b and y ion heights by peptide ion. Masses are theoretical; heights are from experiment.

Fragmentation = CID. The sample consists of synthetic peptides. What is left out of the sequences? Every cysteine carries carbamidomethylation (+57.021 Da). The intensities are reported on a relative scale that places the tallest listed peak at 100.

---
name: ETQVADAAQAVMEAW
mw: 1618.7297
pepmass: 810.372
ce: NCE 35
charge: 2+
ions:
  - mz: 231.098
    intensity: 1
    ann: "b2"
  - mz: 276.134
    intensity: 12
    ann: "y2"
  - mz: 359.156
    intensity: 13
    ann: "b3"
  - mz: 405.177
    intensity: 7
    ann: "y3"
  - mz: 458.225
    intensity: 7
    ann: "b4"
  - mz: 529.262
    intensity: 12
    ann: "b5"
  - mz: 536.217
    intensity: 57
    ann: "y4"
  - mz: 635.286
    intensity: 20
    ann: "y5"
  - mz: 644.289
    intensity: 15
    ann: "b6"
  - mz: 706.323
    intensity: 28
    ann: "y6"
  - mz: 715.326
    intensity: 26
    ann: "b7"
  - mz: 786.363
    intensity: 33
    ann: "b8"
  - mz: 834.381
    intensity: 30
    ann: "y7"
  - mz: 905.419
    intensity: 28
    ann: "y8"
  - mz: 914.421
    intensity: 33
    ann: "b9"
  - mz: 976.456
    intensity: 14
    ann: "y9"
  - mz: 985.458
    intensity: 26
    ann: "b10"
  - mz: 1084.527
    intensity: 100
    ann: "b11"
  - mz: 1091.483
    intensity: 14
    ann: "y10"
  - mz: 1162.520
    intensity: 12
    ann: "y11"
  - mz: 1215.567
    intensity: 18
    ann: "b12"
  - mz: 1261.588
    intensity: 5
    ann: "y12"
  - mz: 1344.610
    intensity: 18
    ann: "b13"
  - mz: 1389.647
    intensity: 1
    ann: "y13"
  - mz: 1415.647
    intensity: 31
    ann: "b14"
  - mz: 1490.694
    intensity: 1
    ann: "y14"

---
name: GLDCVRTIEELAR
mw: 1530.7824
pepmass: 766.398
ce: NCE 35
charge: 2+
ions:
  - mz: 246.156
    intensity: 1
    ann: "y2"
  - mz: 286.140
    intensity: 1
    ann: "b3"
  - mz: 351.174
    intensity: 1
    ann: "b6++"
  - mz: 359.240
    intensity: 14
    ann: "y3"
  - mz: 416.232
    intensity: 1
    ann: "y7++"
  - mz: 446.170
    intensity: 1
    ann: "b4"
  - mz: 458.239
    intensity: 1
    ann: "b8++"
  - mz: 488.283
    intensity: 25
    ann: "y4"
  - mz: 494.283
    intensity: 2
    ann: "y8++"
  - mz: 522.761
    intensity: 1
    ann: "b9++"
  - mz: 543.817
    intensity: 7
    ann: "y9++"
  - mz: 545.239
    intensity: 3
    ann: "b5"
  - mz: 587.282
    intensity: 5
    ann: "b10++"
  - mz: 617.325
    intensity: 10
    ann: "y5"
  - mz: 623.832
    intensity: 100
    ann: "y10++"
  - mz: 643.824
    intensity: 2
    ann: "b11++"
  - mz: 679.343
    intensity: 3
    ann: "b12++"
  - mz: 681.346
    intensity: 12
    ann: "y11++"
  - mz: 701.340
    intensity: 12
    ann: "b6"
  - mz: 730.409
    intensity: 13
    ann: "y6"
  - mz: 802.388
    intensity: 4
    ann: "b7"
  - mz: 831.457
    intensity: 25
    ann: "y7"
  - mz: 915.472
    intensity: 6
    ann: "b8"
  - mz: 987.558
    intensity: 1
    ann: "y8"
  - mz: 1044.514
    intensity: 30
    ann: "b9"
  - mz: 1086.627
    intensity: 1
    ann: "y9"
  - mz: 1173.557
    intensity: 28
    ann: "b10"
  - mz: 1246.657
    intensity: 1
    ann: "y10"
  - mz: 1286.641
    intensity: 9
    ann: "b11"
  - mz: 1357.678
    intensity: 19
    ann: "b12"

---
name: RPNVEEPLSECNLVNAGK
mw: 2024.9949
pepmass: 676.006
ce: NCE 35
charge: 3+
ions:
  - mz: 195.111
    intensity: 1
    ann: "y4++"
  - mz: 204.134
    intensity: 7
    ann: "y2"
  - mz: 234.140
    intensity: 1
    ann: "b4++"
  - mz: 254.161
    intensity: 3
    ann: "b2"
  - mz: 275.171
    intensity: 14
    ann: "y3"
  - mz: 301.187
    intensity: 1
    ann: "y6++"
  - mz: 358.208
    intensity: 2
    ann: "y7++"
  - mz: 363.182
    intensity: 3
    ann: "b6++"
  - mz: 368.204
    intensity: 1
    ann: "b3"
  - mz: 389.214
    intensity: 60
    ann: "y4"
  - mz: 411.709
    intensity: 27
    ann: "b7++"
  - mz: 438.224
    intensity: 16
    ann: "y8++"
  - mz: 467.272
    intensity: 5
    ann: "b4"
  - mz: 468.251
    intensity: 21
    ann: "b8++"
  - mz: 488.283
    intensity: 51
    ann: "y5"
  - mz: 502.745
    intensity: 17
    ann: "y9++"
  - mz: 511.767
    intensity: 31
    ann: "b9++"
  - mz: 546.261
    intensity: 53
    ann: "y10++"
  - mz: 576.288
    intensity: 23
    ann: "b10++"
  - mz: 596.315
    intensity: 10
    ann: "b5"
  - mz: 601.367
    intensity: 18
    ann: "y6"
  - mz: 602.803
    intensity: 7
    ann: "y11++"
  - mz: 651.330
    intensity: 24
    ann: "y12++"
  - mz: 656.304
    intensity: 33
    ann: "b11++"
  - mz: 713.325
    intensity: 25
    ann: "b12++"
  - mz: 715.410
    intensity: 27
    ann: "y7"
  - mz: 715.851
    intensity: 27
    ann: "y13++"
  - mz: 725.358
    intensity: 47
    ann: "b6"
  - mz: 769.867
    intensity: 100
    ann: "b13++"
  - mz: 780.372
    intensity: 1
    ann: "y14++"
  - mz: 822.410
    intensity: 3
    ann: "b7"
  - mz: 829.906
    intensity: 1
    ann: "y15++"
  - mz: 875.440
    intensity: 42
    ann: "y8"
  - mz: 876.423
    intensity: 66
    ann: "b15++"
  - mz: 886.928
    intensity: 5
    ann: "y16++"
  - mz: 935.454
    intensity: 43
    ann: "y17++"
  - mz: 935.495
    intensity: 43
    ann: "b8"
  - mz: 1004.483
    intensity: 19
    ann: "y9"
  - mz: 1022.527
    intensity: 11
    ann: "b9"
  - mz: 1091.515
    intensity: 24
    ann: "y10"
  - mz: 1151.569
    intensity: 7
    ann: "b10"
  - mz: 1204.599
    intensity: 1
    ann: "y11"
  - mz: 1301.652
    intensity: 1
    ann: "y12"
  - mz: 1311.600
    intensity: 1
    ann: "b11"
  - mz: 1430.694
    intensity: 1
    ann: "y13"

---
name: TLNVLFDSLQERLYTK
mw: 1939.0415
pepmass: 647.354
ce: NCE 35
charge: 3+
ions:
  - mz: 206.116
    intensity: 1
    ann: "y3++"
  - mz: 215.139
    intensity: 8
    ann: "b2"
  - mz: 248.160
    intensity: 1
    ann: "y2"
  - mz: 329.182
    intensity: 5
    ann: "b3"
  - mz: 340.708
    intensity: 1
    ann: "y5++"
  - mz: 405.229
    intensity: 1
    ann: "y6++"
  - mz: 411.224
    intensity: 2
    ann: "y3"
  - mz: 428.250
    intensity: 9
    ann: "b4"
  - mz: 469.259
    intensity: 1
    ann: "y7++"
  - mz: 524.308
    intensity: 3
    ann: "y4"
  - mz: 541.334
    intensity: 5
    ann: "b5"
  - mz: 569.317
    intensity: 7
    ann: "y9++"
  - mz: 626.830
    intensity: 7
    ann: "y10++"
  - mz: 680.409
    intensity: 1
    ann: "y5"
  - mz: 688.403
    intensity: 1
    ann: "b6"
  - mz: 700.364
    intensity: 22
    ann: "y11++"
  - mz: 756.906
    intensity: 90
    ann: "y12++"
  - mz: 765.420
    intensity: 1
    ann: "b13++"
  - mz: 803.430
    intensity: 1
    ann: "b7"
  - mz: 806.441
    intensity: 33
    ann: "y13++"
  - mz: 809.452
    intensity: 1
    ann: "y6"
  - mz: 846.951
    intensity: 1
    ann: "b14++"
  - mz: 863.462
    intensity: 100
    ann: "y14++"
  - mz: 890.462
    intensity: 1
    ann: "b8"
  - mz: 920.004
    intensity: 1
    ann: "y15++"
  - mz: 937.510
    intensity: 1
    ann: "y7"
  - mz: 1003.546
    intensity: 1
    ann: "b9"
  - mz: 1050.594
    intensity: 1
    ann: "y8"
  - mz: 1131.604
    intensity: 1
    ann: "b10"
  - mz: 1137.626
    intensity: 1
    ann: "y9"
  - mz: 1260.647
    intensity: 1
    ann: "b11"
  - mz: 1512.806
    intensity: 1
    ann: "y12"

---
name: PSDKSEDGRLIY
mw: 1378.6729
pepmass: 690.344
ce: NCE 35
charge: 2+
ions:
  - mz: 295.165
    intensity: 1
    ann: "y2"
  - mz: 300.119
    intensity: 5
    ann: "b3"
  - mz: 380.161
    intensity: 1
    ann: "b7++"
  - mz: 408.249
    intensity: 1
    ann: "y3"
  - mz: 428.214
    intensity: 7
    ann: "b4"
  - mz: 433.224
    intensity: 1
    ann: "y7++"
  - mz: 476.740
    intensity: 6
    ann: "y8++"
  - mz: 486.723
    intensity: 4
    ann: "b9++"
  - mz: 515.246
    intensity: 2
    ann: "b5"
  - mz: 540.788
    intensity: 10
    ann: "y9++"
  - mz: 543.265
    intensity: 8
    ann: "b10++"
  - mz: 564.350
    intensity: 5
    ann: "y4"
  - mz: 598.301
    intensity: 15
    ann: "y10++"
  - mz: 599.807
    intensity: 100
    ann: "b11++"
  - mz: 621.372
    intensity: 24
    ann: "y5"
  - mz: 641.817
    intensity: 8
    ann: "y11++"
  - mz: 644.289
    intensity: 3
    ann: "b6"
  - mz: 736.399
    intensity: 8
    ann: "y6"
  - mz: 759.316
    intensity: 14
    ann: "b7"
  - mz: 865.441
    intensity: 7
    ann: "y7"
  - mz: 952.473
    intensity: 24
    ann: "y8"
  - mz: 972.438
    intensity: 2
    ann: "b9"
  - mz: 1080.568
    intensity: 4
    ann: "y9"
  - mz: 1085.522
    intensity: 1
    ann: "b10"
  - mz: 1195.595
    intensity: 3
    ann: "y10"
  - mz: 1198.606
    intensity: 3
    ann: "b11"
  - mz: 1282.627
    intensity: 1
    ann: "y11"

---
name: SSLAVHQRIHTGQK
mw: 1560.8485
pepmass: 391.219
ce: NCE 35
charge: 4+
ions:
  - mz: 138.089
    intensity: 1
    ann: "y2++"
  - mz: 147.113
    intensity: 3
    ann: "y1"
  - mz: 175.071
    intensity: 6
    ann: "b2"
  - mz: 190.771
    intensity: 1
    ann: "y5+++"
  - mz: 217.124
    intensity: 1
    ann: "y4++"
  - mz: 228.466
    intensity: 1
    ann: "y6+++"
  - mz: 275.171
    intensity: 1
    ann: "y2"
  - mz: 280.500
    intensity: 1
    ann: "y7+++"
  - mz: 285.653
    intensity: 1
    ann: "y5++"
  - mz: 288.155
    intensity: 1
    ann: "b3"
  - mz: 293.831
    intensity: 1
    ann: "b8+++"
  - mz: 298.164
    intensity: 1
    ann: "b6++"
  - mz: 323.186
    intensity: 1
    ann: "y8+++"
  - mz: 331.526
    intensity: 1
    ann: "b9+++"
  - mz: 332.193
    intensity: 1
    ann: "y3"
  - mz: 359.193
    intensity: 1
    ann: "b4"
  - mz: 362.193
    intensity: 1
    ann: "b7++"
  - mz: 368.872
    intensity: 5
    ann: "y9+++"
  - mz: 377.212
    intensity: 1
    ann: "b10+++"
  - mz: 401.895
    intensity: 6
    ann: "y10+++"
  - mz: 410.895
    intensity: 1
    ann: "b11+++"
  - mz: 425.574
    intensity: 44
    ann: "y11+++"
  - mz: 429.902
    intensity: 1
    ann: "b12+++"
  - mz: 433.241
    intensity: 1
    ann: "y4"
  - mz: 463.269
    intensity: 100
    ann: "y12+++"
  - mz: 472.588
    intensity: 2
    ann: "b13+++"
  - mz: 484.275
    intensity: 2
    ann: "y8++"
  - mz: 492.279
    intensity: 25
    ann: "y13+++"
  - mz: 552.805
    intensity: 2
    ann: "y9++"
  - mz: 565.315
    intensity: 1
    ann: "b10++"
  - mz: 570.299
    intensity: 1
    ann: "y5"
  - mz: 595.320
    intensity: 1
    ann: "b6"
  - mz: 602.339
    intensity: 2
    ann: "y10++"
  - mz: 615.839
    intensity: 1
    ann: "b11++"
  - mz: 637.857
    intensity: 1
    ann: "y11++"
  - mz: 644.349
    intensity: 1
    ann: "b12++"
  - mz: 683.383
    intensity: 1
    ann: "y6"
  - mz: 694.399
    intensity: 1
    ann: "y12++"
  - mz: 708.379
    intensity: 1
    ann: "b13++"
  - mz: 737.916
    intensity: 1
    ann: "y13++"
  - mz: 992.564
    intensity: 1
    ann: "b9"

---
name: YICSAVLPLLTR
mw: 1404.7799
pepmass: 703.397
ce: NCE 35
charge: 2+
ions:
  - mz: 276.167
    intensity: 4
    ann: "y2"
  - mz: 277.155
    intensity: 5
    ann: "b2"
  - mz: 389.251
    intensity: 4
    ann: "y3"
  - mz: 406.274
    intensity: 1
    ann: "y7++"
  - mz: 437.185
    intensity: 15
    ann: "b3"
  - mz: 485.308
    intensity: 1
    ann: "y9++"
  - mz: 502.335
    intensity: 3
    ann: "y4"
  - mz: 524.217
    intensity: 5
    ann: "b4"
  - mz: 565.324
    intensity: 44
    ann: "y10++"
  - mz: 595.254
    intensity: 32
    ann: "b5"
  - mz: 599.388
    intensity: 100
    ann: "y5"
  - mz: 621.866
    intensity: 2
    ann: "y11++"
  - mz: 694.323
    intensity: 75
    ann: "b6"
  - mz: 712.472
    intensity: 57
    ann: "y6"
  - mz: 807.407
    intensity: 55
    ann: "b7"
  - mz: 811.540
    intensity: 81
    ann: "y7"
  - mz: 882.577
    intensity: 16
    ann: "y8"
  - mz: 904.460
    intensity: 1
    ann: "b8"
  - mz: 969.609
    intensity: 26
    ann: "y9"
  - mz: 1017.544
    intensity: 5
    ann: "b9"
  - mz: 1129.640
    intensity: 24
    ann: "y10"
  - mz: 1130.628
    intensity: 10
    ann: "b10"
  - mz: 1231.676
    intensity: 1
    ann: "b11"
  - mz: 1242.724
    intensity: 1
    ann: "y11"

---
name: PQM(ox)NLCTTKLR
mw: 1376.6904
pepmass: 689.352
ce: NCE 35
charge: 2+
ions:
  - mz: 226.119
    intensity: 29
    ann: "b2"
  - mz: 288.203
    intensity: 62
    ann: "y2"
  - mz: 373.154
    intensity: 22
    ann: "b3"
  - mz: 416.298
    intensity: 19
    ann: "y3"
  - mz: 446.258
    intensity: 4
    ann: "y7++"
  - mz: 487.197
    intensity: 22
    ann: "b4"
  - mz: 503.279
    intensity: 6
    ann: "y8++"
  - mz: 517.346
    intensity: 21
    ann: "y4"
  - mz: 576.797
    intensity: 61
    ann: "y9++"
  - mz: 600.281
    intensity: 45
    ann: "b5"
  - mz: 602.297
    intensity: 14
    ann: "b10++"
  - mz: 618.393
    intensity: 32
    ann: "y5"
  - mz: 640.826
    intensity: 47
    ann: "y10++"
  - mz: 760.312
    intensity: 10
    ann: "b6"
  - mz: 778.424
    intensity: 100
    ann: "y6"
  - mz: 861.359
    intensity: 2
    ann: "b7"
  - mz: 891.508
    intensity: 44
    ann: "y7"
  - mz: 962.407
    intensity: 3
    ann: "b8"
  - mz: 1005.551
    intensity: 59
    ann: "y8"
  - mz: 1090.502
    intensity: 9
    ann: "b9"
  - mz: 1152.586
    intensity: 72
    ann: "y9"
  - mz: 1203.586
    intensity: 24
    ann: "b10"
  - mz: 1280.645
    intensity: 4
    ann: "y10"

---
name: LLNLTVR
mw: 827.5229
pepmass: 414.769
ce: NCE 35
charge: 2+
ions:
  - mz: 175.119
    intensity: 3
    ann: "y1"
  - mz: 227.175
    intensity: 28
    ann: "b2"
  - mz: 274.187
    intensity: 4
    ann: "y2"
  - mz: 301.685
    intensity: 2
    ann: "y5++"
  - mz: 341.218
    intensity: 10
    ann: "b3"
  - mz: 358.227
    intensity: 4
    ann: "y6++"
  - mz: 375.235
    intensity: 17
    ann: "y3"
  - mz: 454.302
    intensity: 5
    ann: "b4"
  - mz: 488.319
    intensity: 20
    ann: "y4"
  - mz: 555.350
    intensity: 4
    ann: "b5"
  - mz: 602.362
    intensity: 100
    ann: "y5"
  - mz: 654.419
    intensity: 1
    ann: "b6"
  - mz: 715.446
    intensity: 5
    ann: "y6"

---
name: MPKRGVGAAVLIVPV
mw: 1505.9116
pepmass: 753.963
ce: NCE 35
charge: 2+
ions:
  - mz: 215.139
    intensity: 1
    ann: "y2"
  - mz: 229.101
    intensity: 1
    ann: "b2"
  - mz: 314.207
    intensity: 1
    ann: "y3"
  - mz: 357.195
    intensity: 1
    ann: "b3"
  - mz: 399.226
    intensity: 1
    ann: "b8++"
  - mz: 427.292
    intensity: 1
    ann: "y4"
  - mz: 434.745
    intensity: 1
    ann: "b9++"
  - mz: 484.279
    intensity: 2
    ann: "b10++"
  - mz: 513.297
    intensity: 1
    ann: "b4"
  - mz: 540.821
    intensity: 3
    ann: "b11++"
  - mz: 570.318
    intensity: 1
    ann: "b5"
  - mz: 575.869
    intensity: 2
    ann: "y12++"
  - mz: 597.363
    intensity: 18
    ann: "b12++"
  - mz: 639.444
    intensity: 2
    ann: "y6"
  - mz: 639.916
    intensity: 2
    ann: "y13++"
  - mz: 646.897
    intensity: 100
    ann: "b13++"
  - mz: 669.386
    intensity: 1
    ann: "b6"
  - mz: 688.443
    intensity: 1
    ann: "y14++"
  - mz: 695.424
    intensity: 8
    ann: "b14++"
  - mz: 710.481
    intensity: 2
    ann: "y7"
  - mz: 726.408
    intensity: 1
    ann: "b7"
  - mz: 781.518
    intensity: 1
    ann: "y8"
  - mz: 797.445
    intensity: 1
    ann: "b8"
  - mz: 838.540
    intensity: 1
    ann: "y9"
  - mz: 868.482
    intensity: 1
    ann: "b9"
  - mz: 937.608
    intensity: 1
    ann: "y10"
  - mz: 967.551
    intensity: 3
    ann: "b10"
  - mz: 994.630
    intensity: 1
    ann: "y11"
  - mz: 1080.635
    intensity: 1
    ann: "b11"
  - mz: 1150.731
    intensity: 1
    ann: "y12"
  - mz: 1193.719
    intensity: 3
    ann: "b12"
  - mz: 1278.826
    intensity: 1
    ann: "y13"
  - mz: 1292.787
    intensity: 13
    ann: "b13"

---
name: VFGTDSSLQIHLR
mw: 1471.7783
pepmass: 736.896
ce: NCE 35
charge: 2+
ions:
  - mz: 247.144
    intensity: 7
    ann: "b2"
  - mz: 288.203
    intensity: 17
    ann: "y2"
  - mz: 304.166
    intensity: 4
    ann: "b3"
  - mz: 390.248
    intensity: 3
    ann: "y6++"
  - mz: 405.213
    intensity: 4
    ann: "b4"
  - mz: 425.262
    intensity: 60
    ann: "y3"
  - mz: 477.280
    intensity: 8
    ann: "y8++"
  - mz: 520.240
    intensity: 12
    ann: "b5"
  - mz: 534.793
    intensity: 6
    ann: "y9++"
  - mz: 538.346
    intensity: 43
    ann: "y4"
  - mz: 585.317
    intensity: 12
    ann: "y10++"
  - mz: 593.299
    intensity: 1
    ann: "b11++"
  - mz: 607.272
    intensity: 6
    ann: "b6"
  - mz: 613.828
    intensity: 100
    ann: "y11++"
  - mz: 666.405
    intensity: 46
    ann: "y5"
  - mz: 687.362
    intensity: 58
    ann: "y12++"
  - mz: 694.304
    intensity: 3
    ann: "b7"
  - mz: 779.489
    intensity: 25
    ann: "y6"
  - mz: 807.388
    intensity: 7
    ann: "b8"
  - mz: 866.521
    intensity: 31
    ann: "y7"
  - mz: 935.447
    intensity: 15
    ann: "b9"
  - mz: 953.553
    intensity: 55
    ann: "y8"
  - mz: 1048.531
    intensity: 17
    ann: "b10"
  - mz: 1068.580
    intensity: 35
    ann: "y9"
  - mz: 1169.627
    intensity: 8
    ann: "y10"
  - mz: 1185.590
    intensity: 21
    ann: "b11"
  - mz: 1226.649
    intensity: 37
    ann: "y11"
  - mz: 1298.674
    intensity: 15
    ann: "b12"
  - mz: 1373.717
    intensity: 1
    ann: "y12"

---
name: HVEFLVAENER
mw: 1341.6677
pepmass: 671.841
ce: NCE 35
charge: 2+
ions:
  - mz: 237.135
    intensity: 23
    ann: "b2"
  - mz: 304.162
    intensity: 1
    ann: "y2"
  - mz: 309.646
    intensity: 1
    ann: "y5++"
  - mz: 359.180
    intensity: 1
    ann: "y6++"
  - mz: 363.203
    intensity: 1
    ann: "b6++"
  - mz: 366.177
    intensity: 5
    ann: "b3"
  - mz: 415.722
    intensity: 1
    ann: "y7++"
  - mz: 418.204
    intensity: 7
    ann: "y3"
  - mz: 463.243
    intensity: 2
    ann: "b8++"
  - mz: 489.256
    intensity: 1
    ann: "y8++"
  - mz: 513.246
    intensity: 8
    ann: "b4"
  - mz: 520.264
    intensity: 1
    ann: "b9++"
  - mz: 547.247
    intensity: 10
    ann: "y4"
  - mz: 584.785
    intensity: 1
    ann: "b10++"
  - mz: 603.312
    intensity: 1
    ann: "y10++"
  - mz: 618.284
    intensity: 33
    ann: "y5"
  - mz: 626.330
    intensity: 19
    ann: "b5"
  - mz: 717.353
    intensity: 31
    ann: "y6"
  - mz: 725.398
    intensity: 17
    ann: "b6"
  - mz: 796.435
    intensity: 7
    ann: "b7"
  - mz: 830.437
    intensity: 22
    ann: "y7"
  - mz: 925.478
    intensity: 5
    ann: "b8"
  - mz: 977.505
    intensity: 30
    ann: "y8"
  - mz: 1039.521
    intensity: 1
    ann: "b9"
  - mz: 1106.548
    intensity: 100
    ann: "y9"
  - mz: 1168.563
    intensity: 2
    ann: "b10"
  - mz: 1205.616
    intensity: 15
    ann: "y10"

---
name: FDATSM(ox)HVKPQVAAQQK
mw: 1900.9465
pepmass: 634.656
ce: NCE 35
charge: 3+
ions:
  - mz: 202.119
    intensity: 1
    ann: "y3++"
  - mz: 263.103
    intensity: 26
    ann: "b2"
  - mz: 273.156
    intensity: 1
    ann: "y5++"
  - mz: 275.171
    intensity: 3
    ann: "y2"
  - mz: 334.140
    intensity: 11
    ann: "b3"
  - mz: 403.230
    intensity: 2
    ann: "y3"
  - mz: 435.187
    intensity: 70
    ann: "b4"
  - mz: 435.246
    intensity: 70
    ann: "y8++"
  - mz: 453.195
    intensity: 4
    ann: "b8++"
  - mz: 474.267
    intensity: 13
    ann: "y4"
  - mz: 499.293
    intensity: 61
    ann: "y9++"
  - mz: 517.242
    intensity: 13
    ann: "b9++"
  - mz: 522.219
    intensity: 3
    ann: "b5"
  - mz: 545.304
    intensity: 20
    ann: "y5"
  - mz: 548.827
    intensity: 17
    ann: "y10++"
  - mz: 565.769
    intensity: 7
    ann: "b10++"
  - mz: 617.357
    intensity: 52
    ann: "y11++"
  - mz: 644.373
    intensity: 15
    ann: "y6"
  - mz: 669.255
    intensity: 2
    ann: "b6"
  - mz: 679.332
    intensity: 5
    ann: "b12++"
  - mz: 690.874
    intensity: 26
    ann: "y12++"
  - mz: 714.851
    intensity: 4
    ann: "b13++"
  - mz: 734.390
    intensity: 80
    ann: "y13++"
  - mz: 750.369
    intensity: 6
    ann: "b14++"
  - mz: 772.431
    intensity: 6
    ann: "y7"
  - mz: 784.914
    intensity: 68
    ann: "y14++"
  - mz: 806.314
    intensity: 11
    ann: "b7"
  - mz: 814.398
    intensity: 9
    ann: "b15++"
  - mz: 820.433
    intensity: 100
    ann: "y15++"
  - mz: 869.484
    intensity: 58
    ann: "y8"
  - mz: 877.946
    intensity: 28
    ann: "y16++"
  - mz: 878.428
    intensity: 40
    ann: "b16++"
  - mz: 905.382
    intensity: 31
    ann: "b8"
  - mz: 997.579
    intensity: 5
    ann: "y9"
  - mz: 1033.477
    intensity: 25
    ann: "b9"
  - mz: 1096.647
    intensity: 1
    ann: "y10"
  - mz: 1233.706
    intensity: 1
    ann: "y11"
  - mz: 1258.589
    intensity: 1
    ann: "b11"
  - mz: 1357.657
    intensity: 1
    ann: "b12"
  - mz: 1428.694
    intensity: 1
    ann: "b13"